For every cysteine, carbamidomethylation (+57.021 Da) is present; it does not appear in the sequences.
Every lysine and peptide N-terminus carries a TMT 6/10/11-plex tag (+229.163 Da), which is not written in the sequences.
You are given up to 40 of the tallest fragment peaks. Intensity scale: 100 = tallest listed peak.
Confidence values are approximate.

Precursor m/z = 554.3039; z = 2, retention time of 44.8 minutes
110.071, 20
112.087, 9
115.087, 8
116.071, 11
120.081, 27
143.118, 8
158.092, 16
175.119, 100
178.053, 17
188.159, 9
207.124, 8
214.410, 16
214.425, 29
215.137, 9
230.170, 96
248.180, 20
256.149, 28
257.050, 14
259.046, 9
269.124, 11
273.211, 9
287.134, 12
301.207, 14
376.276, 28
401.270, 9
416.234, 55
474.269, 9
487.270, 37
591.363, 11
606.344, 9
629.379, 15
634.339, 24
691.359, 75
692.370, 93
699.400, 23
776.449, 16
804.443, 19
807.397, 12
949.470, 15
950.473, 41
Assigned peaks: immonium R-NH3 at 112.087; immonium F at 120.081; y(1)-NH3 at 158.092; y(1) at 175.119; tag ion at 230.170; a(1) at 273.211; y(2)-NH3 at 287.134; b(1) at 301.207; b(2) at 416.234; y(4) at 474.269; b(3) at 487.270; a(4) at 606.344; b(4) at 634.339; b(5) at 691.359; y(6) at 692.370; a(6) at 776.449; b(6) at 804.443; y(7) at 807.397
Likeliest peptide: ADAFGLER, almost certain
PTMs: only the fixed ones; Formula: C46[13C]4H79N12[15N]O15; Calculated monoisotopic mass: 1106.5923 Da; Explained intensity: 64%; Bonds covered: 7 of 7; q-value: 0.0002

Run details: Protease: trypsin.